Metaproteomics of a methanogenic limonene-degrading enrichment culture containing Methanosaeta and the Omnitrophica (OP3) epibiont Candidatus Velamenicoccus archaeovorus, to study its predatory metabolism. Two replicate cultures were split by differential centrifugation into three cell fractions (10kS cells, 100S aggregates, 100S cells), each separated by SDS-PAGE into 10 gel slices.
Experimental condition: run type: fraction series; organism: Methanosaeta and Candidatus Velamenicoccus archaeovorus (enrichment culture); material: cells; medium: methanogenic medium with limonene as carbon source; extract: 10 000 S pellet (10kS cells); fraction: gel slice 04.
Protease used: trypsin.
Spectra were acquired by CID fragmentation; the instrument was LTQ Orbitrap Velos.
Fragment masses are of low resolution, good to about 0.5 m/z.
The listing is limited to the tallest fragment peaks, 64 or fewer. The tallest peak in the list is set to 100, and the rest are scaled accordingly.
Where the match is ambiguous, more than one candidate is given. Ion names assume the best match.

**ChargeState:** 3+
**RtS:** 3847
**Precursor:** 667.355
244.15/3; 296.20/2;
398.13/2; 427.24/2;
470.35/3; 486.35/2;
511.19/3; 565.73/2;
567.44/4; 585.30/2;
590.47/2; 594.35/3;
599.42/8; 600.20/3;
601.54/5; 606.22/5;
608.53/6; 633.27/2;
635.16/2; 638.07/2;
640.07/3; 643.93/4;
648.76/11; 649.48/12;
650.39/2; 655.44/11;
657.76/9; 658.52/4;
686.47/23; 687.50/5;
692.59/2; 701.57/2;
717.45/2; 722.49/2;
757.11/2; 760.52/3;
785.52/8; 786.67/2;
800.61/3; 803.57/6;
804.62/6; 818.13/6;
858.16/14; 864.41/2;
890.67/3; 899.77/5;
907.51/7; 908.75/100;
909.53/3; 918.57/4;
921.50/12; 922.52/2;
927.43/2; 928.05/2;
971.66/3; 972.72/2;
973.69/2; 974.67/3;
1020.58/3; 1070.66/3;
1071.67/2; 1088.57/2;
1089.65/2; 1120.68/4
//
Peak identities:
470.35  y4
599.42  y5 +E
686.47  y6 +S
785.52  y7 +V
971.66  y8 +W
722.49  y12²⁺
800.61  y14²⁺ +GV
858.16  y15²⁺ +N[Deamidated]
908.75  y16²⁺ +T
608.53  b11²⁺
657.76  b12²⁺ +V
701.57  b13²⁺ +S
648.76  b12-H2O²⁺
687.50  y6+i
786.67  y7+i
972.72  y8+i
Assignment: AITN[Deamidated]GVHFSTWVSEPILK
Reliability: 95%
Mods: deamidation on N4
Chemical formula: C93H142N22O27
Intensity explained: 54%
Backbone bonds with an ion: 9 of 17